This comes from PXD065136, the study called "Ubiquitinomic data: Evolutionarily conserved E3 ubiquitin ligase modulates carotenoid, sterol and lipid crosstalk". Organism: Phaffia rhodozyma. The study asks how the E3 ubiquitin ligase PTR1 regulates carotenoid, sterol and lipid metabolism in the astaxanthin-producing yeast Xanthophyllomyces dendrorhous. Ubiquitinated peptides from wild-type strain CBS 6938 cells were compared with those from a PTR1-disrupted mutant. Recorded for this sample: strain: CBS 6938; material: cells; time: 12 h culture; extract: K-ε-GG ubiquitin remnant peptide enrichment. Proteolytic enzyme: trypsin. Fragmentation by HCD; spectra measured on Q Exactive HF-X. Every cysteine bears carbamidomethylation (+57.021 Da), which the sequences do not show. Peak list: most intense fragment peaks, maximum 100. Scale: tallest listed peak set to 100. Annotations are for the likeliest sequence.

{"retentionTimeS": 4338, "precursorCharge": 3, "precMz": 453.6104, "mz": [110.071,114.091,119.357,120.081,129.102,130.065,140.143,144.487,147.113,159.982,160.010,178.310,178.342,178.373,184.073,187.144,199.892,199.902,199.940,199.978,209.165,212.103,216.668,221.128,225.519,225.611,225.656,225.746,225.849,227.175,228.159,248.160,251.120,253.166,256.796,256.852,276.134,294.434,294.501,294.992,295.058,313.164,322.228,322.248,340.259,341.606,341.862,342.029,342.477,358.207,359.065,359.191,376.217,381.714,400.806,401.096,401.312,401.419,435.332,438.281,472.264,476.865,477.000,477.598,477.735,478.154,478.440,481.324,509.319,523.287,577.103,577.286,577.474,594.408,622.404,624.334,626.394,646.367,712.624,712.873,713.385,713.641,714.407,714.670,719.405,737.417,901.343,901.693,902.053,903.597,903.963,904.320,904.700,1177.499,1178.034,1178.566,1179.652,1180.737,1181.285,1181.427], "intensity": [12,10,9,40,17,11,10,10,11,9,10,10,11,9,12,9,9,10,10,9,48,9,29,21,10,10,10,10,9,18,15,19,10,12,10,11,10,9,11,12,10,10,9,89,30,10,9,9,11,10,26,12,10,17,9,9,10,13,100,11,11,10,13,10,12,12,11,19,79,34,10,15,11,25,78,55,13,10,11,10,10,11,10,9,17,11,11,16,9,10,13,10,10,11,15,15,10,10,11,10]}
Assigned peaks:
147.113	y1 +K
248.160	y2 +T
376.217	y3 +Q
523.287	y4 +F
624.334	y5 +T
737.417	y6 +L
438.281	b4
509.319	b5 +A
622.404	b6 +L
129.102	y1-H2O
358.207	y3-H2O
359.191	y3-NH3
719.405	y6-H2O
253.166	b2-NH3
481.324	a5
594.408	a6
120.081	Imm-F
Call: LRPAALLTFQTK
Estimated probability: 99%
Modified residues: none
Elemental formula: C63H107N17O16
Precursor error: +0.9 ppm
Intensity explained: 28%
Backbone bonds with an ion: 8 of 11
From protein: Rna splicing factor prp9 (A0A0F7SVR2)
Location: 320-331
Taxon: Phaffia rhodozyma
Neutral mass: 1357.809 Da
Order not shown by the fragments: L1-A4